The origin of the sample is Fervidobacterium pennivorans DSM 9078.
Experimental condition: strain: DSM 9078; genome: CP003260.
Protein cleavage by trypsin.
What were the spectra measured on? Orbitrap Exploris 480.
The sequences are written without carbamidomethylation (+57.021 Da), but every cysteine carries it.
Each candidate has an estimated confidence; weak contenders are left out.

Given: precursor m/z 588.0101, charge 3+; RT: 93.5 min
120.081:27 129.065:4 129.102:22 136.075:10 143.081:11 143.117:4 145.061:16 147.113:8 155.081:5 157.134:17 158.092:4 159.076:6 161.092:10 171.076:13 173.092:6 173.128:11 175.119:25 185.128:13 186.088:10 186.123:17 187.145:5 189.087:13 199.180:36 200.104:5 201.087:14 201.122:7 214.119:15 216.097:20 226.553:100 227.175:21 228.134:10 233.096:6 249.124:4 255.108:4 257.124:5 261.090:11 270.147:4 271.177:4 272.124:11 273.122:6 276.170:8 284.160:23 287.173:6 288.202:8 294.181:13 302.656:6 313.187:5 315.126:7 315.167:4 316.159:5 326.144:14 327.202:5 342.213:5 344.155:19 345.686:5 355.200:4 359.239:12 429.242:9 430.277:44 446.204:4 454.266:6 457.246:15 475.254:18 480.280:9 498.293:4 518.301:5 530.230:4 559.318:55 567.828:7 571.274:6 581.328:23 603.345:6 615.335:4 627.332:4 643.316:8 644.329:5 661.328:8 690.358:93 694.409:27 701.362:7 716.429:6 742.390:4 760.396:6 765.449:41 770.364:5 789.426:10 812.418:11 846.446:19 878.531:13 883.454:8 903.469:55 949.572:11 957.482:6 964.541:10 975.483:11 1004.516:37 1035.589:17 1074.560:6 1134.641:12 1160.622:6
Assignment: STLLNVVATFIKPSSGK
Assignment confidence: moderate
Could also be: STLLNVVATFLKPSSGK, very low
Peaks accounted for for the leading candidate: 147.113 = y1, 475.254 = y5, 603.345 = y6, 716.429 = y7, 964.541 = y9, 1035.589 = y10, 518.301 = y10^2, 1134.641 = y11, 567.828 = y11^2, 189.087 = b2, 129.102 = y1-H2O, 186.123 = y2-H2O, 457.246 = y5-H2O, 559.318 = y11-NH3^2, 171.076 = b2-H2O, 284.160 = b3-H2O, 161.092 = a2, 120.081 = F immonium